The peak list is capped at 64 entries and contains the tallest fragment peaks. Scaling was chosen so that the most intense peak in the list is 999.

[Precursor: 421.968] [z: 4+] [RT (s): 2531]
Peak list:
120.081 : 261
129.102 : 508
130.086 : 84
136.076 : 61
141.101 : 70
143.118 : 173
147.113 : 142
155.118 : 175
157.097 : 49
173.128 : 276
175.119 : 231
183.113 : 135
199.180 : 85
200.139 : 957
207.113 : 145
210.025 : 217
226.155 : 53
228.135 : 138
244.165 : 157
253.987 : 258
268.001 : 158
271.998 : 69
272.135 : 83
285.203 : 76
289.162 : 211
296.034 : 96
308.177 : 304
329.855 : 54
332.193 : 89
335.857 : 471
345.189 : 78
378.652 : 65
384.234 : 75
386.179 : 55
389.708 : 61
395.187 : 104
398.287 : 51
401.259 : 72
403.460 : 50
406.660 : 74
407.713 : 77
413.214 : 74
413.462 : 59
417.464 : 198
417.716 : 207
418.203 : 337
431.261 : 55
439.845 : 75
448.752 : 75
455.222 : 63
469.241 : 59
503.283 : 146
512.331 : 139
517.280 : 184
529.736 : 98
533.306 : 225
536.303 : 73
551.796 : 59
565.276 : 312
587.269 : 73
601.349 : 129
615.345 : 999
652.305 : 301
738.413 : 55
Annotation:
m/z 120.081: Imm-F
m/z 175.119: y(1)
m/z 200.139: a(3)
m/z 226.155: KP internal
m/z 228.135: b(3)
m/z 272.135: y(2)-NH3
m/z 285.203: RK internal
m/z 289.162: y(2)
m/z 345.189: b(10)+++
m/z 384.234: b(4)
m/z 386.179: y(6)-H2O++
m/z 395.187: y(6)++
m/z 398.287: LRK internal
m/z 407.713: y(14)++++
m/z 417.464: precursor-H2O++++
m/z 417.716: precursor-NH3++++
m/z 418.203: y(3)
m/z 448.752: b(9)++
m/z 512.331: b(5)
m/z 517.280: b(10)++
m/z 529.736: y(9)-H2O++
m/z 551.796: b(11)-H2O++
m/z 565.276: y(4)
m/z 587.269: y(10)++
m/z 652.305: y(5)
Candidates:
1. GGLRKPEASHSFENR (confidence 99%)
Formula: C71H113N25O23
Theoretical neutral mass: 1683.8441 Da
Protein: Isoform 2 of NADH dehydrogenase [ubiquinone] flavoprotein 3, mitochondrial (NDUFV3, P56181-2)
Protein positions: 183-197
Taxon: Homo sapiens
Precursor neutral mass: 1683.843 Da
Stretches of unproven order: G2-L3, P6-S9

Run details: The study's record names Homo sapiens and Mus musculus. Digestion enzyme: trypsin. The instrument in this experiment was Q Exactive.